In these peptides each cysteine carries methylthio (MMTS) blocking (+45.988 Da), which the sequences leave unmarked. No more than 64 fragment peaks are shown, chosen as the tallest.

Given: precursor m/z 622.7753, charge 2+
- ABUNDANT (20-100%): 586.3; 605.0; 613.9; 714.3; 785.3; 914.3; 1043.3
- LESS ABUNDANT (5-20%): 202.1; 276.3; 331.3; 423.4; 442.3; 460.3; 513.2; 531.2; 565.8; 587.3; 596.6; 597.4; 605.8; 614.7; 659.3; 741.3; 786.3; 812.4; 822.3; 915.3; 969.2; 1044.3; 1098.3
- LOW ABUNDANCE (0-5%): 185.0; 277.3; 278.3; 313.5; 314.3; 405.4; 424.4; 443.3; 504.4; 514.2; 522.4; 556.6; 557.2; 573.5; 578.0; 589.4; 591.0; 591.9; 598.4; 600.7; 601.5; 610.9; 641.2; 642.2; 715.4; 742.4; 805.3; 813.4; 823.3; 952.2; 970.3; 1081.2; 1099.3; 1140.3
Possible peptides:
- NSEEAQYFEK (prob. 99%)
Chemical formula: C54H77N13O21; Precursor mass error: +0.3 ppm; Bonds covered: 9 of 9; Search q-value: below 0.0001; Precursor neutral mass: 1243.536 Da; Order not fixed by the main ion series: none
Peaks accounted for: 276.3 -> y2 | 423.4 -> y3 | 586.3 -> y4 | 714.3 -> y5 | 785.3 -> y6 | 914.3 -> y7 | 1043.3 -> y8 | 522.4 -> y8++ | 565.8 -> y9++ | 202.1 -> b2 | 331.3 -> b3 | 460.3 -> b4 | 531.2 -> b5 | 659.3 -> b6 | 822.3 -> b7 | 969.2 -> b8 | 1098.3 -> b9 | 185.0 -> b2-NH3 | 641.2 -> b6-H2O | 642.2 -> b6-NH3 | 805.3 -> b7-NH3 | 952.2 -> b8-NH3 | 513.2 -> b5-H2O or y8-H2O++ | 613.9 -> precursor-H2O++ | 424.4 -> y3 isotope | 587.3 -> y4 isotope | 715.4 -> y5 isotope | 786.3 -> y6 isotope | 823.3 -> b7 isotope | 915.3 -> y7 isotope | 970.3 -> b8 isotope | 1044.3 -> y8 isotope | 1099.3 -> b9 isotope

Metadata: Sample origin: Bemisia tabaci. Sample details: material: whole adult insects; medium: cotton seedlings. Proteins were digested with trypsin. Source instrument: LTQ Orbitrap Velos. Low-resolution MS/MS; allow 0.5 m/z on fragment masses.